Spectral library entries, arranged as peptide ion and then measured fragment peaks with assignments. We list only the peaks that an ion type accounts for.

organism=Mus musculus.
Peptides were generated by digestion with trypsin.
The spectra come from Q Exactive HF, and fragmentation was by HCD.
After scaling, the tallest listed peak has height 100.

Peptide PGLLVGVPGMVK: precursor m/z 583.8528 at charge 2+
127.09 ... 8 a2
129.10 ... 23 y1-H2O
130.09 ... 16 y1-NH3
147.11 ... 26 y1
155.08 ... 74 b2
240.17 ... 12 a3
268.17 ... 87 b3
286.12 ... 8 int PGM
353.26 ... 24 a4
381.25 ... 36 b4
385.19 ... 15 int VPGM
452.32 ... 8 a5
480.32 ... 8 b5
531.30 ... 100 y5
574.84 ... 7 prec-H2O^2
687.39 ... 54 y7
786.46 ... 51 y8
899.54 ... 26 y9
1012.62 ... 7 y10
1069.65 ... 12 y11
Est. probability: 99%